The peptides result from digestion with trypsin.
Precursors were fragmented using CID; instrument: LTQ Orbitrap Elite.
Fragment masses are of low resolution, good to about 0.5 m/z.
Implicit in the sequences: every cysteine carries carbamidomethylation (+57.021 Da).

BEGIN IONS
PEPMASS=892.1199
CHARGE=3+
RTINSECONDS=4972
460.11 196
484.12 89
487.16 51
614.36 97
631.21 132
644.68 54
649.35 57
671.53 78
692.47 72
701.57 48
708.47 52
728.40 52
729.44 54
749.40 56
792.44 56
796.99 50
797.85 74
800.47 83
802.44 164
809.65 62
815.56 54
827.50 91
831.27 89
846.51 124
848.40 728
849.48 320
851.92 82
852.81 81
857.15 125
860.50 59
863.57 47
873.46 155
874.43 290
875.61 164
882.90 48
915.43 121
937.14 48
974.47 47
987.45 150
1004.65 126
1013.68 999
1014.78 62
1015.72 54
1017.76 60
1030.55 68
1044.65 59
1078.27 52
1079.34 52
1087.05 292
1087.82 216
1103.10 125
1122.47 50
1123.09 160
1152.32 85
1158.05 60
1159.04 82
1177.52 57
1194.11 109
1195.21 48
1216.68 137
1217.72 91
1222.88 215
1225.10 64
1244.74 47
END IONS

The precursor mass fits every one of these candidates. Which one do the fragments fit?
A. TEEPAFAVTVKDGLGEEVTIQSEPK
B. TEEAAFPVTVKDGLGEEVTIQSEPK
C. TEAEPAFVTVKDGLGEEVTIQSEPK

B; TEEAAFPVTVKDGLGEEVTIQSEPK. The b and y ion matches total 13 for A, 17 for B and 13 for C.

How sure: firm, 99%
Ion assignments:
m/z 460.11: y4
m/z 484.12: b5-H2O
m/z 631.21: b6-H2O
m/z 649.35: b6
m/z 701.57: y6
m/z 728.40: b7-H2O
m/z 802.44: y7
m/z 827.50: b8-H2O
m/z 915.43: y17^2
m/z 937.14: b18^2
m/z 987.45: b19^2
m/z 1004.65: y19-H2O^2
m/z 1013.68: y19^2
m/z 1030.55: y9
m/z 1087.05: y20^2
m/z 1158.05: y22^2
m/z 1216.68: y11
m/z 1217.72: y11 isotope
m/z 1222.88: y23^2